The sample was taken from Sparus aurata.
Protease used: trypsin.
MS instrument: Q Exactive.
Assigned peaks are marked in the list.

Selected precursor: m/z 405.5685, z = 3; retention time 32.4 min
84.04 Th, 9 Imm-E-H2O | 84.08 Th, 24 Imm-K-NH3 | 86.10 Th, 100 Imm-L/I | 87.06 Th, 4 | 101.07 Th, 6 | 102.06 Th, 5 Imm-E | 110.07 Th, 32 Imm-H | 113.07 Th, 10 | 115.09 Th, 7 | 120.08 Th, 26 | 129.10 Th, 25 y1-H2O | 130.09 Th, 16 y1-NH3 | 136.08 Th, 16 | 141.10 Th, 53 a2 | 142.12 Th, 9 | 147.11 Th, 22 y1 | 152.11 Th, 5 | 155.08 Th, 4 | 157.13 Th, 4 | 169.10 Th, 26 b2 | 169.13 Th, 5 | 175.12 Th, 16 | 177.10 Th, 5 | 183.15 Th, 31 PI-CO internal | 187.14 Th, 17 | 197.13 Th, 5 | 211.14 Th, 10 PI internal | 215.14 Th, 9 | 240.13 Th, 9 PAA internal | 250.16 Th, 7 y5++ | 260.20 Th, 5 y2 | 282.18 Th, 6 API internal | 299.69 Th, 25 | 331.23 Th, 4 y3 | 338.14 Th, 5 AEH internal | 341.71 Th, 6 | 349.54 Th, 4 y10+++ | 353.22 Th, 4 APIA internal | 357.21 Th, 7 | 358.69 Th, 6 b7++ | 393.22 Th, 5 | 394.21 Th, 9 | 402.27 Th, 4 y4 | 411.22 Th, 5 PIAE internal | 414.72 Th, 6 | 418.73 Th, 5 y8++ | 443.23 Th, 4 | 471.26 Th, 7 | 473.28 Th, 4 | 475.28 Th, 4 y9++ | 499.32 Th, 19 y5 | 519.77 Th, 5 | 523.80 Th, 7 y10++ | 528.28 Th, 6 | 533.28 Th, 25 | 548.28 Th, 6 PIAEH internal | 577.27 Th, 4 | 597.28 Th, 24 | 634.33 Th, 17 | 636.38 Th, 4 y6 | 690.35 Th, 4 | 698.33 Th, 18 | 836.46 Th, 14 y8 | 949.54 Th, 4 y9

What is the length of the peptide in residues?
It has 12 residues.

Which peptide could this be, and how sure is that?
PAPIAEHPAALK, 99%